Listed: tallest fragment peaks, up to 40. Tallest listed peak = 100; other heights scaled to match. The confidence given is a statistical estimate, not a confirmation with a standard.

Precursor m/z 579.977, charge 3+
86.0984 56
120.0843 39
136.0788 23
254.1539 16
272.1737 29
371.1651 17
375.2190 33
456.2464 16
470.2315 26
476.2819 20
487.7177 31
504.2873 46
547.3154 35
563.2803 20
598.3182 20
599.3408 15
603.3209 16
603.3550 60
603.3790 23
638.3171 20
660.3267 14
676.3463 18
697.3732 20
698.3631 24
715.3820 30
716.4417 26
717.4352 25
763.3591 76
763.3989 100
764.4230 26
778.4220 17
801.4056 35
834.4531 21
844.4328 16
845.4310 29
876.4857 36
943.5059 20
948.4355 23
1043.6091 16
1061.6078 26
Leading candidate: WISLTNFISEATVEK [likely] / EVVITGYTQAEARSLT [long shot]
Peak assignments (top candidate): imm L/I at 86.0984; y5 at 547.3154; y3 at 375.2190; b6 at 715.3820; a2 at 272.1737; b7-NH3 at 845.4310; b6-NH3 at 698.3631; b6-H2O at 697.3732; y6 at 676.3463; b7-H2O at 844.4328

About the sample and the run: The sample derives from Homo sapiens. The sample: strain: 585A1 induced pluripotent stem cell line; material: cells. The sample was digested using trypsin. Mass spectrometer used: TripleTOF 5600.